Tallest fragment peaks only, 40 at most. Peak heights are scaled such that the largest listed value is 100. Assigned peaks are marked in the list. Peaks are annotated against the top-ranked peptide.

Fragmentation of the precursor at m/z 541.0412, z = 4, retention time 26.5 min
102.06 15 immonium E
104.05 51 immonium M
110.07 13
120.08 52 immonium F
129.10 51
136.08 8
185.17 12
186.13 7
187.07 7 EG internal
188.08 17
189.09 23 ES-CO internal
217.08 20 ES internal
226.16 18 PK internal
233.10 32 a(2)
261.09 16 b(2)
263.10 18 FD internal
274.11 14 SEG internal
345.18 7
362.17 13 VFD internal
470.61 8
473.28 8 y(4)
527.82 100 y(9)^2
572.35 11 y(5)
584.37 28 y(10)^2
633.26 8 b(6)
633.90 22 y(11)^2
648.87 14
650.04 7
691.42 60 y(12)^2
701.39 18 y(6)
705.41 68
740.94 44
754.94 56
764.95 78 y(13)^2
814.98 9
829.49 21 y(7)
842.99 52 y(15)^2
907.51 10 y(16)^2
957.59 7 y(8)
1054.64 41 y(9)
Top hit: MESEGVFDVLPKKEVANLR
How sure: very strong, 99%
Modifications: none
Formula: C95H157N25O30S
Mass error: +5.0 ppm
Cleavages seen: 13 of 18
Observed mass: 2160.136 Da

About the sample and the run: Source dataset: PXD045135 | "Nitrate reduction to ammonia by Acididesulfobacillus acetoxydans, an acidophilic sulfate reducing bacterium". The sample material stems from Acididesulfobacillus acetoxydans. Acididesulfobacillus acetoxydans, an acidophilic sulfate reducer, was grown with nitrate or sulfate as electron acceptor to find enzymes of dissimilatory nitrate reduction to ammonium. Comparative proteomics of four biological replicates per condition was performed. Sample details: strain: DSM 29876; material: cells; medium: anoxic basal medium with glycerol and yeast extract; time: mid-exponential phase; treatment: sulfate as electron acceptor (20 mM sulfate). Digestion of the proteins employed trypsin. Instrument and fragmentation method: Orbitrap Exploris 480, HCD.